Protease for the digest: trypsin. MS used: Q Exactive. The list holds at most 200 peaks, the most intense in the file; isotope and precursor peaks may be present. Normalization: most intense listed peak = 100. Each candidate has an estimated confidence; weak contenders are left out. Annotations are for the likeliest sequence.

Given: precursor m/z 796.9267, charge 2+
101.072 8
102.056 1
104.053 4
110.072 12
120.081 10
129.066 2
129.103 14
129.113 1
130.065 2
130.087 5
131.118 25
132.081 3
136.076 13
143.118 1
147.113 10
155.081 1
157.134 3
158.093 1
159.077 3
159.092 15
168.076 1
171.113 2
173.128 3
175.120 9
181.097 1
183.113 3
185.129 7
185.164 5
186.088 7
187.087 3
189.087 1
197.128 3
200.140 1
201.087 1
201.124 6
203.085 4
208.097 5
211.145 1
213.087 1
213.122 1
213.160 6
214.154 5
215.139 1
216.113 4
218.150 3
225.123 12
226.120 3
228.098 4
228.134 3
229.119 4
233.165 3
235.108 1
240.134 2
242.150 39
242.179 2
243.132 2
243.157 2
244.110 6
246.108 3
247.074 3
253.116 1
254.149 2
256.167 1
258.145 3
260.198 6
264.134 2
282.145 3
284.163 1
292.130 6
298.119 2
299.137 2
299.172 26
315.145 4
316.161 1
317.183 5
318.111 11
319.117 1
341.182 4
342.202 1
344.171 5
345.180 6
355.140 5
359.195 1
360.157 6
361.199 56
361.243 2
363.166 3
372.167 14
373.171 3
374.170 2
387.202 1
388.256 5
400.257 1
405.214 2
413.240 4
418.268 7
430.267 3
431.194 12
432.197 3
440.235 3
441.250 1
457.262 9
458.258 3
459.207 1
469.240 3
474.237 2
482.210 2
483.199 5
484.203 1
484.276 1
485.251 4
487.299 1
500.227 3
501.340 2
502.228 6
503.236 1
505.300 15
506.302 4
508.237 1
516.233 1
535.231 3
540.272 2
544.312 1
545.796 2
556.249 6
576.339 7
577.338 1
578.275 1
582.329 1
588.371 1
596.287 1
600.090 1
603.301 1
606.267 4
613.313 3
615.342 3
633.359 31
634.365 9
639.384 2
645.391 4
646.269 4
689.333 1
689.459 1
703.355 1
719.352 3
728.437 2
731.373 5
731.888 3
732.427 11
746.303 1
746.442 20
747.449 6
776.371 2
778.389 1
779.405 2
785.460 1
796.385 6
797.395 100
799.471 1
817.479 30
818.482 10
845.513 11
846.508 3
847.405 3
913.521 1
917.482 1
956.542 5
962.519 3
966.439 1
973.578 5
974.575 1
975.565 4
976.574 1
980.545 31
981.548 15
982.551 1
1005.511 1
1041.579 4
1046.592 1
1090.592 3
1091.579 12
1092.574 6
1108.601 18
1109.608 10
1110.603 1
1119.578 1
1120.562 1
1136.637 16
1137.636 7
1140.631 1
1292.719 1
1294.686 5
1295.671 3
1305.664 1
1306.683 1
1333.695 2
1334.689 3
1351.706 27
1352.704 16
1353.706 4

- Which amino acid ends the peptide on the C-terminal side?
  Residue: lysine (K).

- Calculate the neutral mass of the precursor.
  Neutral mass: 1591.839 Da; formula: (m/z − 1.00728) × 2.

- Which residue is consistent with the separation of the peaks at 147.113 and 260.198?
  A difference of 113.085 is observed; it matches leucine or isoleucine (L/I), residue mass 113.084.

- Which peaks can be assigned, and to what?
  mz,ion
147.113,y1
260.198,y2
361.243,y3
418.268,y4
505.300,y5
576.339,y6
633.359,y7
317.183,y7^2+
746.442,y8
817.479,y9
980.545,y10
1108.601,y11
1294.686,y12
1351.706,y13
242.150,b2
299.172,b3
485.251,b4
613.313,b5
776.371,b6
847.405,b7
129.103,y1-18
130.087,y1-17
400.257,y4-18
615.342,y7-18
728.437,y8-18
799.471,y9-18
1090.592,y11-18
1091.579,y11-17
545.796,y11-18^2+
1333.695,y13-18
1334.689,y13-17
731.373,y14-18^2+
225.123,b2-17
282.145,b3-17
596.287,b5-17
214.154,a2
129.066,internal GA
143.118,internal LG-28
157.134,internal AL-28
158.093,internal QG-28
159.077,internal AS
171.113,internal LG
185.129,internal AL
186.088,internal QG
197.128,internal TI-18
215.139,internal TI
216.113,internal GW-28
228.098,internal SGT-18
235.108,internal YA
244.110,internal GW
246.108,internal SGT
264.134,internal QY-28
292.130,internal QY
315.145,internal WQ
363.166,internal QYA
372.167,internal QGW
405.214,internal YALG
500.227,internal QGWQ
535.231,internal GWQY
101.072,imm Q
136.076,imm Y
159.092,imm W
243.157,b2 isotope
373.171,internal QGW isotope
506.302,y5 isotope
577.338,y6 isotope
634.365,y7 isotope
747.449,y8 isotope
818.482,y9 isotope
981.548,y10 isotope
982.551,y10 2nd isotope
1092.574,y11-17 isotope
1109.608,y11 isotope
1110.603,y11 2nd isotope
1352.704,y13 isotope
1353.706,y13 2nd isotope

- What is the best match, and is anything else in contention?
  IQGWQYALGASGTIK
Est. probability: 0.99
Apparently also in the isolation window: ISTGVYQLSGSLGLAK (2+, m/z 797.45): b2 201.124, y2 218.150, b4 359.195, y4 388.256, y5 501.340, y6 588.371, y7 645.391, y8 732.427, y9 845.513, y10 973.578, y11 1136.637, y13 1292.719